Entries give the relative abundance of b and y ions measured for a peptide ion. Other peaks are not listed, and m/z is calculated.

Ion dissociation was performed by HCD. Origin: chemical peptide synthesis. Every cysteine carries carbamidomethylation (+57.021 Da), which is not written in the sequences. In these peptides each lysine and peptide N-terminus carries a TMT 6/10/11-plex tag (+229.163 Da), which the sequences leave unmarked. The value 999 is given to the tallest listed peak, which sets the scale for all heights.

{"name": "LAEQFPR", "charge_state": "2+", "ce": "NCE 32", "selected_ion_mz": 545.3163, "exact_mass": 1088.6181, "msms": [[175.119,234,"y1"],[272.172,340,"y2"],[343.254,383,"b1"],[414.291,234,"b2"],[419.240,85,"y3"],[543.334,733,"b3"],[547.299,574,"y4"],[671.393,999,"b4"],[676.341,117,"y5"],[747.378,542,"y6"],[818.461,808,"b5"]]}

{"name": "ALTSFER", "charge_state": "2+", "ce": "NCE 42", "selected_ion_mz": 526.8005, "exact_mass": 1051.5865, "msms": [[175.119,999,"y1"],[301.207,350,"b1"],[304.162,50,"y2"],[414.291,230,"b2"],[451.230,40,"y3"],[515.339,230,"b3"],[538.262,60,"y4"],[602.371,370,"b4"],[639.310,70,"y5"],[749.440,90,"b5"],[752.394,70,"y6"],[878.482,100,"b6"]]}

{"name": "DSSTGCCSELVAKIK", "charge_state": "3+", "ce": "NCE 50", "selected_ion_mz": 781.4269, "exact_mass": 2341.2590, "msms": [[345.197,999,"b1"],[376.276,819,"y1"],[432.229,579,"b2"],[489.360,340,"y2"],[519.261,639,"b3"],[620.309,569,"b4"],[677.330,699,"b5"],[837.361,380,"b6"],[846.618,80,"y3"],[917.655,130,"y4"],[997.392,170,"b7"],[1016.723,40,"y5"],[1084.424,170,"b8"],[1213.466,330,"b9"],[1326.550,100,"b10"],[1425.619,20,"b11"]]}

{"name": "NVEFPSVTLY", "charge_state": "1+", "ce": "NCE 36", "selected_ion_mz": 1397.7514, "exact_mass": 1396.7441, "msms": [[344.213,370,"b1"],[443.282,280,"b2"],[572.324,999,"b3"],[719.393,340,"b4"],[816.445,40,"b5"],[903.477,120,"b6"],[1002.546,30,"b7"],[1103.593,20,"b8"]]}